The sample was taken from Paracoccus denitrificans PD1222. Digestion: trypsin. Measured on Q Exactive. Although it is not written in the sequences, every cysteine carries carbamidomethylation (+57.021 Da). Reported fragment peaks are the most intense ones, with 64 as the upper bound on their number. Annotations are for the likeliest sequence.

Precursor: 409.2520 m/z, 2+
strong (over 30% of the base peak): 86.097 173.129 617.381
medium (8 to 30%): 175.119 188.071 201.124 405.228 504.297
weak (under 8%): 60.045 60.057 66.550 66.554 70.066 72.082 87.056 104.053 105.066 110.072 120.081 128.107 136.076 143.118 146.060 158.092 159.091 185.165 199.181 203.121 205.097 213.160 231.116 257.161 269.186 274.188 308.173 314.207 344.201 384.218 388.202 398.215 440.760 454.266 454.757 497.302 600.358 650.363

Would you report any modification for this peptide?
No, nothing to report.

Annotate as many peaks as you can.
60.045 [a_1] | 72.082 [imm V] | 86.097 [imm L/I] | 104.053 [imm M] | 158.092 [y_1-NH3] | 173.129 [a_2] | 175.119 [y_1] | 185.165 [internal LV-CO] | 201.124 [b_2] | 203.121 [internal VM-CO] | 213.160 [internal LV] | 231.116 [internal VM] | 257.161 [y_2-NH3] | 274.188 [y_2] | 314.207 [b_3] | 344.201 [internal LVM] | 388.202 [y_3-NH3] | 405.228 [y_3] | 504.297 [y_4] | 600.358 [y_5-NH3] | 617.381 [y_5]

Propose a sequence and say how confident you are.
SILVMVR (99%)

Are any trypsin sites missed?
Zero.